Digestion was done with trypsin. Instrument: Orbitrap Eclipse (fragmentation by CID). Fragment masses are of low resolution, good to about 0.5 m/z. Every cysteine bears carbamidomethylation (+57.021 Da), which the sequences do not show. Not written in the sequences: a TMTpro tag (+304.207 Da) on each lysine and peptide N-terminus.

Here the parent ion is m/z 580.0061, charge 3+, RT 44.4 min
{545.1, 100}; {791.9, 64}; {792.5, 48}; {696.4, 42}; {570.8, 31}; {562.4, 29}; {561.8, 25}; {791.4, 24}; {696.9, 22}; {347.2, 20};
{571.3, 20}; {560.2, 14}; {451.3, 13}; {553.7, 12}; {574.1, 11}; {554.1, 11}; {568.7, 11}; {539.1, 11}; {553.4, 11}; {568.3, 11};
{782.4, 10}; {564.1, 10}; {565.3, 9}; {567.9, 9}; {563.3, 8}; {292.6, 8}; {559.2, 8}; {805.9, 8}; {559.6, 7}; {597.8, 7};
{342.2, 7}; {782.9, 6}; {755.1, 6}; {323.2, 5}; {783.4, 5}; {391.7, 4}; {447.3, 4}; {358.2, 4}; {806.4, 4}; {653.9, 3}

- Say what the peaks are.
  347.2 → y3
559.2 → y5
358.2 → y6^2
447.3 → b2
292.6 → b3^2
342.2 → b4^2
391.7 → b5^2
696.4 → b10^2
782.4 → b5 or b12^2
574.1 → precursor-H2O^3

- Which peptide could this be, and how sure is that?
  - AAHVVLQRPDATR	99%

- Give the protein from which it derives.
  Monooxygenase (KY5_6676, A0A291QJQ1), residues 432 to 444.

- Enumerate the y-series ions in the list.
  y3, y5 and y6.

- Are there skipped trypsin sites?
  It has none.

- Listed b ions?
  b2, b3, b4, b5 and b10.